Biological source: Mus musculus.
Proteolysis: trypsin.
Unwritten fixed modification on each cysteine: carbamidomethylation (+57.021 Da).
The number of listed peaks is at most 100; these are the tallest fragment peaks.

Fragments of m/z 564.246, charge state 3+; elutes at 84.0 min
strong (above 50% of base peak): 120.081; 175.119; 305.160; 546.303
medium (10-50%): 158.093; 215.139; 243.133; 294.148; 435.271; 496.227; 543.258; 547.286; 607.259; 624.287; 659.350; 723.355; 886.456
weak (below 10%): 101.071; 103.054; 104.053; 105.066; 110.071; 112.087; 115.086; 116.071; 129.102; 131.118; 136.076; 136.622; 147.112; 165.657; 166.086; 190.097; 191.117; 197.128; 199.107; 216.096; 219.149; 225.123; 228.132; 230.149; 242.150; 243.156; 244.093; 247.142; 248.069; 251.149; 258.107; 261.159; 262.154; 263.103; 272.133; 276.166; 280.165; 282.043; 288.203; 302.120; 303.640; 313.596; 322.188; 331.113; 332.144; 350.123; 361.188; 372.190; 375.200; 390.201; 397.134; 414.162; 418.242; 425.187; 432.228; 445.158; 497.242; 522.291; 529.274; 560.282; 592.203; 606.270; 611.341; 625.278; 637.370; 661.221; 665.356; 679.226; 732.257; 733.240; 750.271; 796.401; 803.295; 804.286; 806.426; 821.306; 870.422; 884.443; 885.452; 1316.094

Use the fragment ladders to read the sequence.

A neutral mass of 1689.716 Da follows from the precursor at m/z 564.246 with charge 3+.

The y-ion series, read from the C-terminus, with a start of 19.018 (water plus a proton):
y1 147.112: +128.094 = K
y2 294.148: +147.036 = M(+15.99)
y3 425.187: +131.039 = M
y4 496.227: +71.040 = A
y5 624.287: +128.060 = Q
y6 723.355: +99.068 = V
y7 870.422: +147.067 = F
Step from the last y ion to MH+: 820.30 = an unread stretch

The b series is read from the N-terminus and starts from a proton (1.007):
b2 248.069: +247.062 = a gap consistent with C(+57.02) + S
b? 592.203: +344.134 = an unread stretch
b? 679.226: +87.023 = S
b? 750.271: +71.045 = A
b? 821.306: +71.035 = A

These steps get as far as [247.062 Da][344.134 Da]SAAFVQAMM[+15.9949]K, leaving the gaps open.

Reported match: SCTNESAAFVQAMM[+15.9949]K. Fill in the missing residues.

- SC[+57.0215]: calculated 247.063, observed 247.062
- TNE: calculated 344.133, observed 344.134
Calculated mass 1689.716 Da; observed 1689.716 Da.

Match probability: 98%
Identified fragments: 101.071 = imm(Q), 104.053 = imm(M), 120.081 = imm(F), 129.102 = y1-H2O, 147.112 = y1, 230.149 = y2-CH4SO, 248.069 = b2, 294.148 = y2, 331.113 = b3-H2O, 350.123 = int. AMM[+15.9949], 361.188 = y3-CH4SO, 375.200 = int. FVQ, 425.187 = y3, 432.228 = y4-CH4SO, 445.158 = b4-H2O, 496.227 = y4, 560.282 = y5-CH4SO, 592.203 = b5, 606.270 = y11-NH3^2+, 607.259 = y5-NH3, 624.287 = y5, 659.350 = y6-CH4SO, 661.221 = b6-H2O, 679.226 = b6, 723.355 = y6, 732.257 = b7-H2O, 733.240 = b7-NH3, 750.271 = b7, 803.295 = b8-H2O, 804.286 = b8-NH3, 806.426 = y7-CH4SO, 821.306 = b8, 870.422 = y7